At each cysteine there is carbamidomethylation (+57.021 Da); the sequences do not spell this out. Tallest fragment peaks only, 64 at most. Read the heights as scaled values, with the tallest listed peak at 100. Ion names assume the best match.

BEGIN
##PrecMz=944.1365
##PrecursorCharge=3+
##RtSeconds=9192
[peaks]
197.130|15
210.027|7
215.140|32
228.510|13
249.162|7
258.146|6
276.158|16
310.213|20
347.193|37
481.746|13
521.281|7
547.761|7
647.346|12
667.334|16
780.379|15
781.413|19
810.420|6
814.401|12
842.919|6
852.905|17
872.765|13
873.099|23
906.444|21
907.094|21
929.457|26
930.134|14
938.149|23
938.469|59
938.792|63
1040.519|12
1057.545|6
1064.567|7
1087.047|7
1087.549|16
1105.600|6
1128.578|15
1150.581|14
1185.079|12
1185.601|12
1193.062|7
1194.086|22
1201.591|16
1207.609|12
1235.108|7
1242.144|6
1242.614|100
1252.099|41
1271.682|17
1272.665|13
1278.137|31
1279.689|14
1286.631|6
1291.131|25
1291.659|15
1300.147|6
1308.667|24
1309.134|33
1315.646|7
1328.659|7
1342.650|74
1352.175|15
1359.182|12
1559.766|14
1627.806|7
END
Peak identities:
- b2-H2O, 197.13
- b2, 215.14
- y2-H2O, 258.15
- y2, 276.16
- b3-H2O, 310.21
- y3, 347.19
- y8 2+, 481.75
- y11 2+, 667.33
- y13 2+, 780.38
- y22 3+, 872.77
- y22 3+ iso1, 873.10
- y23 3+, 906.44
- precursor-H2O 3+, 938.15
- precursor-NH3 3+, 938.47
- b9-NH3, 1040.52
- b9, 1057.55
- y18 2+, 1087.05
- y18 2+ iso1, 1087.55
- b20 2+, 1185.08
- y20-NH3 2+, 1193.06
- y20 2+, 1201.59
- b21 2+, 1242.61
- y21 2+, 1252.10
- b11, 1271.68
- b22 2+, 1278.14
- y22-NH3 2+, 1300.15
- y22 2+, 1308.67
- y11-H2O, 1315.65
- b23 2+, 1342.65
- y23 2+, 1359.18
- y13, 1559.77
Rank 1: ITITNDQ[Deamidated]NRLTPEEIERMVNDAEK
Confidence: 70%
Close rivals: ITITNDQN[Deamidated]RLTPEEIERMVNDAEK [25%]
Source protein: Endoplasmic reticulum chaperone BiP (Hspa5, P20029)
Protein's organism: Mus musculus
Precursor neutral mass: 2829.388 Da

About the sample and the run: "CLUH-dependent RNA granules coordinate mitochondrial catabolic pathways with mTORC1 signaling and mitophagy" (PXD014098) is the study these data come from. Organism(s): Mus musculus. Experimental condition: material: primary hepatocytes; genotype: liver-specific Cluh knockout. The proteins had been digested by trypsin. Instrument: Q Exactive, HCD.